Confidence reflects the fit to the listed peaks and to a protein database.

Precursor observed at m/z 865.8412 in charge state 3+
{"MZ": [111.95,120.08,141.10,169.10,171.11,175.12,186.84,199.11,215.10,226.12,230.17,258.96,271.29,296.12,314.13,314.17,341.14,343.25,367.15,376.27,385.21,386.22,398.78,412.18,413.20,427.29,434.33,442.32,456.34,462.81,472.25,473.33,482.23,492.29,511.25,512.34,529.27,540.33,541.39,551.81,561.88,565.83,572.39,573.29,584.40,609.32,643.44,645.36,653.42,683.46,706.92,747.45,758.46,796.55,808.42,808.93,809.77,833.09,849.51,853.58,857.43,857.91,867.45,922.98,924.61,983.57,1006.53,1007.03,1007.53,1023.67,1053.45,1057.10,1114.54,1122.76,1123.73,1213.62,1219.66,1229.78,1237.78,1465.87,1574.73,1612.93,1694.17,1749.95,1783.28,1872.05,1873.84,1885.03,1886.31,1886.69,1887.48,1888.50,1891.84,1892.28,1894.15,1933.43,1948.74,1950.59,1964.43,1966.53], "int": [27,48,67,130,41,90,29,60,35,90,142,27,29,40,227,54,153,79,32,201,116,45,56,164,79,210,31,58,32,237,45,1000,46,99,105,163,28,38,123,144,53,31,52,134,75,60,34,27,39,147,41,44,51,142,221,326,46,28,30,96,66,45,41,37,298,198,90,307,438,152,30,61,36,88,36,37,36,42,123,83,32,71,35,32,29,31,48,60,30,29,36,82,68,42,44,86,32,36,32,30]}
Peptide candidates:
1) [TMT6plex]-IIQVIGAVVDVEFPQDAVPK[TMT6plex], very likely, 90%
Modifications: a TMT 6/10/11-plex tag on the N-terminus and a TMT 6/10/11-plex tag on K20 | Error: -2.8 ppm | Share of listed intensity explained: 42%
Explained peaks: 120.08 (immonium F); 230.17 (intact tag); 314.17 (int. VVD); 341.14 (int. PQD); 343.25 (b(1)); 376.27 (y(1)); 385.21 (int. AVVD); 412.18 (int. PQDA); 456.34 (b(2)); 473.33 (y(2)); 492.29 (y(7) 2+); 511.25 (int. PQDAV); 565.83 (y(8) 2+); 572.39 (y(3)); 584.40 (b(3)); 643.44 (y(4)); 683.46 (b(4)); 758.46 (y(5)); 796.55 (b(5)); 853.58 (b(6)); 924.61 (b(7)); 983.57 (y(7)); 1023.67 (b(8)); 1122.76 (b(9)); 1237.78 (b(10)); 1465.87 (b(12)); 1612.93 (b(13))

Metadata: Protease: trypsin. The method of fragmentation was HCD.